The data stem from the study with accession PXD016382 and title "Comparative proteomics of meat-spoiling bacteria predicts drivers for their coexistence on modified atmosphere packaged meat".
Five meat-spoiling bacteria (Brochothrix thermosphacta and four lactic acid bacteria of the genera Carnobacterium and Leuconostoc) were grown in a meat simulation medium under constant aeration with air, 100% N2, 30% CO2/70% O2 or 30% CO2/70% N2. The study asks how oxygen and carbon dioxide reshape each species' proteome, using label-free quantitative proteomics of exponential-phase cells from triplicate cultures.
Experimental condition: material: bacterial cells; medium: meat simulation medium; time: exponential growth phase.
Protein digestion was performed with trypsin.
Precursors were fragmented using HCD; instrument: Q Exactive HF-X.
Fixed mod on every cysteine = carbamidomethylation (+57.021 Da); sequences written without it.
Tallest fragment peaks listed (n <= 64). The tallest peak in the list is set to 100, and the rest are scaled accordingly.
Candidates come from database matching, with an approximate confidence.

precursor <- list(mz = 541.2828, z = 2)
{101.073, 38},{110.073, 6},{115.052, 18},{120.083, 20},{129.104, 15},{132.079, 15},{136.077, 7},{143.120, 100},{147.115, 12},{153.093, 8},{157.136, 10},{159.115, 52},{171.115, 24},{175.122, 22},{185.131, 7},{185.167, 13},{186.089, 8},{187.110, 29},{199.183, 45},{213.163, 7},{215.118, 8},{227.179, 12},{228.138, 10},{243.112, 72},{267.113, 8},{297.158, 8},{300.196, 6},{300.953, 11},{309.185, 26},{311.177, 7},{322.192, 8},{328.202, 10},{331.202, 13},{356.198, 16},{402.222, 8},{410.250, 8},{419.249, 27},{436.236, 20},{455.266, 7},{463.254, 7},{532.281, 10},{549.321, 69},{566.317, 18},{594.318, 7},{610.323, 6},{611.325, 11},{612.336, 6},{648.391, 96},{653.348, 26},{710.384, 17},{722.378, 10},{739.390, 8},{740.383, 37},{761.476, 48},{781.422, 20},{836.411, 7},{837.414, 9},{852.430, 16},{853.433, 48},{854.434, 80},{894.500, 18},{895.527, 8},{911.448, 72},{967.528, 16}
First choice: GIGNSSFPFR (almost certain, 99%)
Modifications: none
Chemical formula: C49H72N14O14
Theoretical neutral mass: 1080.5352 Da
Intensity explained: 34%
Bond coverage: 8 of 9
Protein match: Metallophosphoesterase (RAK27_08345, A0AAW9JPU3)
Protein positions: 258-267
Peak annotations:
175.122 → y1
322.192 → y2
419.249 → y3
566.317 → y4
653.348 → y5
740.383 → y6
854.434 → y7
911.448 → y8
171.115 → b2
228.138 → b3
402.222 → y3-17
722.378 → y6-18
836.411 → y7-18
143.120 → a2
532.281 → p-18^2
120.083 → imm F
Likely also present: SVLAAIDTYK, charge 2, m/z 540.81; its peaks: y1 147.115, b2 187.110, b3 300.196, y6 710.384, y7 781.422, y8 894.500